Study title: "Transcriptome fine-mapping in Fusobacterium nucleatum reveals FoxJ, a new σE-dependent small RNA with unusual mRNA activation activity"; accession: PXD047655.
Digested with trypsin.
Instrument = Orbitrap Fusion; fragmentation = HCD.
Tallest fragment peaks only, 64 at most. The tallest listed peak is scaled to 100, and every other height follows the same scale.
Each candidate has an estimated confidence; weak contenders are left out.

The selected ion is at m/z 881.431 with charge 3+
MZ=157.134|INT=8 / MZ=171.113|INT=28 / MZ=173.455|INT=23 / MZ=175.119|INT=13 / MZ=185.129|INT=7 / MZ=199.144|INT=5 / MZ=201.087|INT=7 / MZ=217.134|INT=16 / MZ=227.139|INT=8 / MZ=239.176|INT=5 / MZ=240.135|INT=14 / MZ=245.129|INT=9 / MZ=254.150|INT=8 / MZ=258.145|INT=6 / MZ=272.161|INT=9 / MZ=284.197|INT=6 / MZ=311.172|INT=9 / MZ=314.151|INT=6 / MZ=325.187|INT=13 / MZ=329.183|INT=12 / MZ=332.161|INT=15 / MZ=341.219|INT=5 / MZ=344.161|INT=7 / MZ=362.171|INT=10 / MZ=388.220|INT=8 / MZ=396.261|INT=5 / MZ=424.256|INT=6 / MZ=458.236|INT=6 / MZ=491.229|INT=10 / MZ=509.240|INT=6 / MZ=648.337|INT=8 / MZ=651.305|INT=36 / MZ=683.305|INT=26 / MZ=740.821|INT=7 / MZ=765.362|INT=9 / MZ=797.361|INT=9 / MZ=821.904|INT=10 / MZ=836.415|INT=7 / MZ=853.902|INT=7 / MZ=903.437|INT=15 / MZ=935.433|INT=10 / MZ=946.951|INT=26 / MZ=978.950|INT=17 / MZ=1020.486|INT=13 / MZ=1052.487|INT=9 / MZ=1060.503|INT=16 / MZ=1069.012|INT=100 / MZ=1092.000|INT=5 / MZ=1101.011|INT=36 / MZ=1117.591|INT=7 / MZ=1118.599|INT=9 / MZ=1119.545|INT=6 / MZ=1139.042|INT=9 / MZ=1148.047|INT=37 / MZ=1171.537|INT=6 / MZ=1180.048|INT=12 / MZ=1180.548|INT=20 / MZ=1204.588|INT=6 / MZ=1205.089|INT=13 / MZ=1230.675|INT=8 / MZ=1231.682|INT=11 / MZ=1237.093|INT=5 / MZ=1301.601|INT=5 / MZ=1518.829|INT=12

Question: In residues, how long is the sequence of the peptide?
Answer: Length: 23 residues.

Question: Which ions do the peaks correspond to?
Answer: {"171.113": "b2+", "175.119": "y1+", "254.150": "internal-IGT-H2O", "272.161": "internal-IGT", "284.197": "b3+", "314.151": "internal-PFS-H2O", "332.161": "internal-PFS", "341.219": "b4+", "424.256": "b5-H2O+", "458.236": "y4-CH4SO+", "509.240": "y8-NH3++", "651.305": "y11-CH4SO++", "683.305": "y11++", "740.821": "y12++", "765.362": "y13-CH4SO++", "797.361": "y13++", "821.904": "y14-CH4SO++", "853.902": "y14++", "903.437": "y15-CH4SO++", "935.433": "y15++", "946.951": "y16-CH4SO++", "978.950": "y16++", "1020.486": "y17-CH4SO++", "1052.487": "y17++", "1069.012": "y18-CH4SO++", "1092.000": "y18-H2O++", "1101.011": "y18++", "1148.047": "y20-CH4SO++", "1171.537": "y20-NH3++", "1180.048": "y20++", "1180.548": "y20++ isotope", "1301.601": "y11-CH4SO+"}

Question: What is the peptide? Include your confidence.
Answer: VAIGTPFSYILDNC[Carbamidomethyl]GINREEM[Oxidation]AR (prob. 99%)